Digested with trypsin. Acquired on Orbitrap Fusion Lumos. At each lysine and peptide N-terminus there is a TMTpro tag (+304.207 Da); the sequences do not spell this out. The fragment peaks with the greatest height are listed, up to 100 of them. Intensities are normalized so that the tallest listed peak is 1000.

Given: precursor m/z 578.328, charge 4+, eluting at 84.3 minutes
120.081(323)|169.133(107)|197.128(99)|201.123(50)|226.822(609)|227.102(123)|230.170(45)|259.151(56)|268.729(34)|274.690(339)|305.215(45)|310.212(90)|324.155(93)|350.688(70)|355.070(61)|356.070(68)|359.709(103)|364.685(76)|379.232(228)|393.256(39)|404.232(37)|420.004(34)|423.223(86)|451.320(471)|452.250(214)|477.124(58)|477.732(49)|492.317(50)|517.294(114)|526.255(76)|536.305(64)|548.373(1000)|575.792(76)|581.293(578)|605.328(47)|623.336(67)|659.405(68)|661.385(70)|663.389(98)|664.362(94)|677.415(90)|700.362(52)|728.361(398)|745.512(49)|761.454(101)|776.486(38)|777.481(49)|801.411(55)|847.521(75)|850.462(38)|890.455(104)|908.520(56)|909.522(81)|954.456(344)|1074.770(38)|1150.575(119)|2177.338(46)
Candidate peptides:
#1 M[Oxidation]EFPEPVISIAVEPK: 0.99
Theoretical neutral mass: 2309.2838 Da
Explained intensity: 68%
Neutral mass: 2309.283 Da
Order not shown by the fragments: P4-E5, P6-V7, I8-I10
What each peak is: 451.320 is y1, 548.373 is y2, 274.690 is y2^2+, 677.415 is y3, 776.486 is y4, 847.521 is y5, 452.250 is b1, 581.293 is b2, 728.361 is b3, 954.456 is b5, 1150.575 is b7, 659.405 is y3-H2O, 517.294 is b2-CH4SO, 664.362 is b3-CH4SO, 890.455 is b5-CH4SO, 700.362 is a3, 169.133 is internal-PV-CO, 197.128 is internal-PV, 201.123 is internal-IS, 227.102 is internal-PE, 310.212 is internal-PVI, 324.155 is internal-PEP, 423.223 is internal-PEPV, 536.305 is internal-PEPVI, 623.336 is internal-PEPVIS, 120.081 is F immonium, 305.215 is cleaved tag